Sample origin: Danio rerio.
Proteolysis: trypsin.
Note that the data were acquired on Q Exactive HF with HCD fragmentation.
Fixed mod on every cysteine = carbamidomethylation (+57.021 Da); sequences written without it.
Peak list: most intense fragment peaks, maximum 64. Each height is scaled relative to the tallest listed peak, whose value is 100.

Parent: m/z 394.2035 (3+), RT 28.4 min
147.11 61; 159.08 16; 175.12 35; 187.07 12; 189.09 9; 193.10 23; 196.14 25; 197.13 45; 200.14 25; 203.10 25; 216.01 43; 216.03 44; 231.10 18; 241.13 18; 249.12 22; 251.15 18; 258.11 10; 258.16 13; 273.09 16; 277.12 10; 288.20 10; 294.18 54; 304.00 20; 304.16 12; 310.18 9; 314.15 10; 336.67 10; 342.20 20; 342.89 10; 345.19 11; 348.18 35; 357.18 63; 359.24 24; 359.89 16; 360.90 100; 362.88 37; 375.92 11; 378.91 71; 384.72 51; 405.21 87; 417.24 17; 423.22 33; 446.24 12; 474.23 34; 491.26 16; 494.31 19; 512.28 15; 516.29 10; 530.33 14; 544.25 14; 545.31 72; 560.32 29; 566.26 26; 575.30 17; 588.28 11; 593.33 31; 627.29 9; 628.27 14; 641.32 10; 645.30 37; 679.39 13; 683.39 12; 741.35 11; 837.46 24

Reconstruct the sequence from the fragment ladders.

Precursor neutral mass is 1179.589 Da (m/z 394.2035, charge state 3+).

y ions in order from the C-terminus, measured from water plus a proton (19.018):
y1 147.11: +128.09 = K
y2 294.18: +147.07 = F
y3 423.22: +129.04 = E
y5 593.33: +170.11 = perhaps A + V, or G + L/I (order unknown)
Gap from the last y ion to MH+: 587.27 = an unresolved gap

b series read N-terminus first; origin at a proton (1.007):
b2 258.16: +257.15 = perhaps E + K, or R + T (order unknown)
b3 345.19: +87.03 = S
b4 474.23: +129.04 = E
b5 588.28: +114.05 = N
b6 645.30: +57.02 = G

Across the two ladders, b 645.30 to the complement of y 423.22: 113.08 = L/I

These steps get as far as [gap 257.15]SENGLEFK, leaving the gaps open. Each L may be isoleucine.

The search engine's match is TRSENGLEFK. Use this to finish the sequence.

The gap of 257.15 is TR, calculated 257.149.
Calculated mass 1179.588 Da; observed 1179.589 Da.

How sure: 0.99
Peaks accounted for:
147.11 y1
241.13 b2-NH3
258.16 b2
294.18 y2
314.15 b6-H2O²⁺
345.19 b3
405.21 y3-H2O
423.22 y3
446.24 a4
474.23 b4
588.28 b5
593.33 y5
627.29 b6-H2O
628.27 b6-NH3
645.30 b6
741.35 b7-NH3